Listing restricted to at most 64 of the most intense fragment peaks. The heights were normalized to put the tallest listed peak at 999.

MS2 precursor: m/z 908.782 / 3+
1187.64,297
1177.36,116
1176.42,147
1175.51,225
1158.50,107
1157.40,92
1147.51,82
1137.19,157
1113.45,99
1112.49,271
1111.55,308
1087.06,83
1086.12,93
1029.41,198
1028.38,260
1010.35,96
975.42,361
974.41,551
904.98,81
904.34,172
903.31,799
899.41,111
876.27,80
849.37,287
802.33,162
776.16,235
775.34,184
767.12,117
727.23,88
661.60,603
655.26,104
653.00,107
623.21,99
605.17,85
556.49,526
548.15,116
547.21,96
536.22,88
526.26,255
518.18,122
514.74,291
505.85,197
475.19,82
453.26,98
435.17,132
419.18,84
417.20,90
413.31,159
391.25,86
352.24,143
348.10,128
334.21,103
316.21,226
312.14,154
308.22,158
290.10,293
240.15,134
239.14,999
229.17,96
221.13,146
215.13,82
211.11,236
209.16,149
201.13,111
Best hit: HTITTSGSNEFPMPLHATFELTHR
How sure: 99%
Mods: none
Calculated monoisotopic mass: 2723.3126 Da
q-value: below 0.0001
Taxon: Bacillus subtilis
Observed mass: 2723.324 Da
Residues whose order the peaks leave open: H1-T2, S6-N9, P12-M13, P14-L15, A17-T18, H23-R24
Ion assignments:
| m/z | ion |
|---|---|
| 312.14 | y2+ |
| 413.31 | y3+ |
| 526.26 | y4+ |
| 655.26 | y5+ |
| 802.33 | y6+ |
| 974.41 | y8+ |
| 1111.55 | y9+ |
| 556.49 | y9++ |
| 661.60 | y11++ |
| 775.34 | y13++ |
| 849.37 | y14++ |
| 1086.12 | y19++ |
| 239.14 | b2+ |
| 352.24 | b3+ |
| 453.26 | b4+ |
| 899.41 | b9+ |
| 1028.38 | b10+ |
| 514.74 | b10++ |
| 1175.51 | b11+ |
| 435.17 | b4-H2O+ |
| 536.22 | b5-H2O+ |
| 1158.50 | b11-NH3+ |
| 211.11 | a2+ |
| 1147.51 | a11+ or b21-H2O++ |
| 975.42 | y8+ isotope |
| 1029.41 | b10+ isotope |
| 1112.49 | y9+ isotope |
| 1176.42 | b11+ isotope |

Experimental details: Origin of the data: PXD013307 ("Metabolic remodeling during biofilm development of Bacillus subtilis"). In terms of species, the sample is from Bacillus subtilis subsp. subtilis NCIB 3610 = ATCC 6051 = DSM 10. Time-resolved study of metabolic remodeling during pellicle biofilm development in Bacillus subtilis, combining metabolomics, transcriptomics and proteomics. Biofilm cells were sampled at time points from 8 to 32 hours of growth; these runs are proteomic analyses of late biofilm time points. Experimental condition: strain: NCIB 3610; material: pellicle biofilm cells; time: 32 h. Proteolysis was carried out with trypsin. Ions fragmented via HCD. MS2 resolution: low (0.5 m/z tolerance).